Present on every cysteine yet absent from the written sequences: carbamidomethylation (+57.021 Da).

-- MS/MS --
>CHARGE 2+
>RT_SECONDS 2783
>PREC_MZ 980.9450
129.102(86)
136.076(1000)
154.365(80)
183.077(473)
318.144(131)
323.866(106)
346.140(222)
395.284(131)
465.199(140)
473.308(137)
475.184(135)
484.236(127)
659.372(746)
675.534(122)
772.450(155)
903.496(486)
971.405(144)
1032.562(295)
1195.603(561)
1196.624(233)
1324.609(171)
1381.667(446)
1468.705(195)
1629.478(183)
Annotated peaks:
473.308 → y5
659.372 → y7
772.450 → y8
903.496 → y9
1195.603 → y11
1381.667 → y13
1468.705 → y14
129.102 → y1-18
183.077 → b2-18
346.140 → b3-18
475.184 → b4-18
136.076 → Imm-Y
Peptide candidates: {"(ac)-TGYESGEYEMLGEGLGVK": 0.90}
Error: -0.9 ppm
Matched intensity: 71%
Bonds covered: 7 of 17
From protein: Dynactin subunit 2 (DCTN2, Q13561)
Residues the ladder does not order: T1-E4, G6-E7, Y8-E9, G12-E13, G14-K18

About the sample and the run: The sample analysed here came from Homo sapiens. The digesting enzyme was trypsin. Fragmentation mode: HCD.